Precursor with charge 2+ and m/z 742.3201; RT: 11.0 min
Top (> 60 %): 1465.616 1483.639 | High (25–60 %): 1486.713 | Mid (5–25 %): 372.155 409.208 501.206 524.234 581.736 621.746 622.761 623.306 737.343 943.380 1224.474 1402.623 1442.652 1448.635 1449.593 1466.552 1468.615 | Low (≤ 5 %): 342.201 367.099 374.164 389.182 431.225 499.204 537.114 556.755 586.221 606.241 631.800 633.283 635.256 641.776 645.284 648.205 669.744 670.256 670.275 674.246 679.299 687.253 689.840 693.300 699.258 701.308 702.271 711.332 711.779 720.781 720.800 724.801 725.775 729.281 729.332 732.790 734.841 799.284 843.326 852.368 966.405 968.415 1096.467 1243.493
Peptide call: QIM[Oxidation]ENDNVDFDK (very strong)
Chemical formula: C61H94N16O25S
Calculated mass: 1482.6297 Da
Error: -2.7 ppm
Matched intensity: 42%
Cleavages seen: 8 of 11
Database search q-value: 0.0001
Protein match: UPF0357 protein YCL012C (YCL012C, Q8J0M4)
Labelled peaks: b3-NH3 (372.155), b3 (389.182), y3 (409.208), b4-NH3 (501.206), y4 (524.234), y10^2+ (621.746), y5 (623.306), b6-H2O (729.281), y6 (737.343), b7-H2O (843.326), y7 (852.368), b8-NH3 (943.380), y8 (966.405), y10-H2O (1224.474), precursor (1483.639)

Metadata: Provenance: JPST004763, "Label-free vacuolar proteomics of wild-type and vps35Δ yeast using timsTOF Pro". Derived from Saccharomyces cerevisiae. Vacuoles were isolated from wild-type and vps35 deletion Saccharomyces cerevisiae grown to stationary phase and analysed by label-free proteomics. The aim was to identify retromer cargoes that accumulate in vacuoles when the retromer subunit Vps35 is missing. Experimental condition: strain: BY4741; material: isolated vacuoles; genotype: vps35 deletion; time: stationary phase. The enzyme used for digestion was trypsin. The peptides were measured on timsTOF Pro.